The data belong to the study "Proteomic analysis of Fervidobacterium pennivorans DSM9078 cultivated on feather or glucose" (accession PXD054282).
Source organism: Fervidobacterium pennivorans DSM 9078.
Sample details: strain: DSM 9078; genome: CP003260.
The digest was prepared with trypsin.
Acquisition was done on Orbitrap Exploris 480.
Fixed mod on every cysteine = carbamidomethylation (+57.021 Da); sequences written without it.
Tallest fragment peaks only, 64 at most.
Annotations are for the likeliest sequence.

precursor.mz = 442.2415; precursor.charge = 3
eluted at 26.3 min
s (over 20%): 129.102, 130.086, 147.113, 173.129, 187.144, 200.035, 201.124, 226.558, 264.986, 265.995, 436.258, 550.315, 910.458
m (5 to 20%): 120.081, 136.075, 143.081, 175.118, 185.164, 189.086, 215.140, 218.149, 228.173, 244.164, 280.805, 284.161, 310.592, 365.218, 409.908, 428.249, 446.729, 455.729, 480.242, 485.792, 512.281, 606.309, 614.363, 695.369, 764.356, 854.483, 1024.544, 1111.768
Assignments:
129.102 y1-H2O
910.458 y8
173.129 a2
147.113 y1
130.086 y1-NH3
201.124 b2
695.369 y6
284.161 b3-H2O
120.081 imm F
365.218 y3
218.149 y2
606.309 y11^2
455.729 y8^2
512.281 y9^2
446.729 y8-H2O^2
480.242 y4
Sequences that fit:
1) ISTLSQSKDFAK: secure, 99%
Formula: C58H97N15O20 | Monoisotopic mass: 1323.7034 Da | Mass error: -0.6 ppm | Backbone bonds with an ion: 9 of 11 | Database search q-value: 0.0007 | From protein: S-layer protein (Ferpe_0779, H9UBK3) | Observed mass: 1323.703 Da | Order not shown by the fragments: S5-Q6, S7-K8